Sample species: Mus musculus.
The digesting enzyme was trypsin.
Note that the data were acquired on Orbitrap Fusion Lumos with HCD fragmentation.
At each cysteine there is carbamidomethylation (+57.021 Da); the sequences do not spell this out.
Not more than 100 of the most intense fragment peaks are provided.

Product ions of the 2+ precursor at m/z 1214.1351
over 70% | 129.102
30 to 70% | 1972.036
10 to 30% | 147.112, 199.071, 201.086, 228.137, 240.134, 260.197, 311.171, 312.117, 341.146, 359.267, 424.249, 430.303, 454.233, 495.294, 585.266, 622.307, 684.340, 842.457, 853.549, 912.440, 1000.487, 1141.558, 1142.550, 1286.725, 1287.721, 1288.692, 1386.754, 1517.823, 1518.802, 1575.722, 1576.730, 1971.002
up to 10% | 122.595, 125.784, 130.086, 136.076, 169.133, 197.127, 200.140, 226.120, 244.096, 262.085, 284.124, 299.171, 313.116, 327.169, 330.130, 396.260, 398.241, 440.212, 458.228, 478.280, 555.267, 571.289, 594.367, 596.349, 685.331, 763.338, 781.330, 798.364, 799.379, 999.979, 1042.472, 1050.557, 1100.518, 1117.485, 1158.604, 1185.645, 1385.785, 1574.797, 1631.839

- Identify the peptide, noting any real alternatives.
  {"(ac)-ASEKPQDLMVTCTAPVNIAVIK": "near certain"}

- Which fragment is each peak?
  129.102 y(1)-H2O | 130.086 y(1)-NH3 | 147.112 y(1) | 201.086 b(2) | 260.197 y(2) | 299.171 internal NIA | 311.171 internal PVN | 312.117 b(3)-H2O | 330.130 b(3) | 341.146 internal PQD | 359.267 y(3) | 398.241 internal VNIA | 430.303 y(4) | 440.212 b(4)-H2O | 454.233 internal PQDL | 458.228 b(4) | 495.294 internal PVNIA | 555.267 b(5) | 585.266 internal PQDLM | 684.340 internal PQDLMV | 781.330 b(7)-NH3 | 798.364 b(7) | 853.549 y(8) | 1042.472 b(9) | 1141.558 b(10) | 1185.645 y(11) | 1286.725 y(12) | 1385.785 y(13)

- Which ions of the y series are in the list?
  y1, y2, y3, y4, y8, y11, y12 and y13.